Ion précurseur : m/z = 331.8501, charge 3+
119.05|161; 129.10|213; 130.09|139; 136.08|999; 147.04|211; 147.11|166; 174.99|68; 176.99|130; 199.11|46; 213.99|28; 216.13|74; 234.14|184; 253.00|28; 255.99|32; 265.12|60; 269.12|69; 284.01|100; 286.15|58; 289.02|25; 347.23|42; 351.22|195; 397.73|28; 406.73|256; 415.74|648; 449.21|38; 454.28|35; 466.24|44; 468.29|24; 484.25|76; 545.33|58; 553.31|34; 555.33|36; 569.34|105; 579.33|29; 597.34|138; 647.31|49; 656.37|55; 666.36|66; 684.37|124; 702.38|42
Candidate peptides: {"YERPTLSK": 0.99}
PTMs: none
Formula: C44H72N12O14
Calculated monoisotopic mass: 992.5291 Da
Intensity explained: 68%
Taxon: Homo sapiens
Order taken from the database: P4-T5
Peak assignments: y1-H2O = 129.10, y1-NH3 = 130.09, imm Y = 136.08, y1 = 147.11, int. PT = 199.11, y2-H2O = 216.13, y2 = 234.14, a2 = 265.12, int. ER = 286.15, y3 = 347.23, y6(2+) = 351.22, y7-H2O(2+) = 406.73, y7(2+) = 415.74, b3 = 449.21, int. RPTL = 468.29, int. ERPT = 484.25, y5 = 545.33, b5 = 647.31

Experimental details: Organism(s): Homo sapiens. Fragmented using HCD.